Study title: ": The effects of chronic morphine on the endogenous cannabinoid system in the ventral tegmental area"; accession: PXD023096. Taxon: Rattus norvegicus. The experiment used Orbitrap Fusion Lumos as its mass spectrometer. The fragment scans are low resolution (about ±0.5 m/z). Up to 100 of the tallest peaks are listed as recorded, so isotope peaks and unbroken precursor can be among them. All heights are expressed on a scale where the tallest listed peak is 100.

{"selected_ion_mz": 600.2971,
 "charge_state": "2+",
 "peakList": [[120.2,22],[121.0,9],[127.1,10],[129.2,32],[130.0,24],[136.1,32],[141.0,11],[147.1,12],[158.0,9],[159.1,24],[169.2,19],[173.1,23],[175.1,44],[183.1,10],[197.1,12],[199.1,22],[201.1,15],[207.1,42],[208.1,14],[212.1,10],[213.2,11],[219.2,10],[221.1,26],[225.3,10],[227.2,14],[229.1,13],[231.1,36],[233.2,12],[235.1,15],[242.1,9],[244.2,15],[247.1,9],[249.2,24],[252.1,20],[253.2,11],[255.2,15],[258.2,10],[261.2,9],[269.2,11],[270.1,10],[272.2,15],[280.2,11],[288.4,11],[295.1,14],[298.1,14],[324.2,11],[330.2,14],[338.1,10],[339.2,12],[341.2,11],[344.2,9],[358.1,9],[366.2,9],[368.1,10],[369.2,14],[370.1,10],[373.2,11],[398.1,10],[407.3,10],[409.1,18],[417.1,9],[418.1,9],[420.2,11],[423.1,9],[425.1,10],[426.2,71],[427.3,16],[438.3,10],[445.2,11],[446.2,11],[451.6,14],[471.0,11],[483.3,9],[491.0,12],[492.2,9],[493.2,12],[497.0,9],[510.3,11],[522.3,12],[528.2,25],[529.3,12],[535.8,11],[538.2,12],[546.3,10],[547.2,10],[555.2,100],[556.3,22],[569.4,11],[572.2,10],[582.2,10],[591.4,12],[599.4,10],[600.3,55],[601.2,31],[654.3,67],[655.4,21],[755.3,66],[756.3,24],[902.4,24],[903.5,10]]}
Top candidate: (-h2o)-ESVFTVEGGHR [99%]
Mods: dehydration on the N-terminus | Calculated mass: 1198.5731 Da | Mass error: +5.5 ppm | Intensity explained: 33% | From protein: Prohibitin-2 (Phb2, Q5XIH7) | Position in protein: 38-48 | Residues the ladder does not order: E1-S2, G9-H10
Peaks accounted for:
  175.1 y1
  199.1 b2
  280.2 b3-H2O
  295.1 y2-NH3
  298.1 b3
  369.2 y3
  426.2 y4
  427.3 y4 isotope
  445.2 b4
  528.2 b5-H2O
  546.3 b5
  555.2 y5
  556.3 y5 isotope
  591.4 precursor-H2O 2+
  654.3 y6
  655.4 y6 isotope
  755.3 y7
  902.4 y8
  903.5 y8 isotope